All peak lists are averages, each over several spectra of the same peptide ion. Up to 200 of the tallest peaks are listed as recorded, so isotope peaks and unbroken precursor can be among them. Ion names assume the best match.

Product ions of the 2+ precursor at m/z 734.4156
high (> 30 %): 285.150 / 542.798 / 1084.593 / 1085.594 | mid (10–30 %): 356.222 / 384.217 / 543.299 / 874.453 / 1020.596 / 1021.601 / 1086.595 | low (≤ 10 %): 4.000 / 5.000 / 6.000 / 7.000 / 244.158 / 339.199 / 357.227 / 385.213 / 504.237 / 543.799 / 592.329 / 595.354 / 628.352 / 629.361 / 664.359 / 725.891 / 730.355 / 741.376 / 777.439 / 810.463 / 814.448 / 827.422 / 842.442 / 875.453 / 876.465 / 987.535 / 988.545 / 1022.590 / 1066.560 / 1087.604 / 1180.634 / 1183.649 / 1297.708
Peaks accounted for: y2 = 244.158, y6 = 628.352, y8 = 874.453, y9 = 987.535, y10 = 1084.593, y10 2+ = 542.798, y11 = 1183.649, y11 2+ = 592.329, y12 = 1297.708, b3 = 285.150, b4 = 384.217, y8-CH4SO = 810.463, y10-CH4SO = 1020.596, y10-H2O = 1066.560, a4 = 356.222, parent-NH3 2+ = 725.891, a4 M+1 = 357.227, y10 2+ M+1 = 543.299, y10 2+ M+2 = 543.799, y8 M+1 = 875.453, y8 M+2 = 876.465, y9 M+1 = 988.545, y10-CH4SO M+1 = 1021.601, y10-CH4SO M+2 = 1022.590, y10 M+1 = 1085.594, y10 M+2 = 1086.595, y10 M+3 = 1087.604
Peptide matches:
#1 VANVPIVM[Oxidation]GVDLPK	0.99
Intensity explained: 92%
Order taken from the database: V1-A2, V7-M8, G9-L12, P13-K14

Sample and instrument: Species sampled: Zea mays. Note that fragmentation was by CID.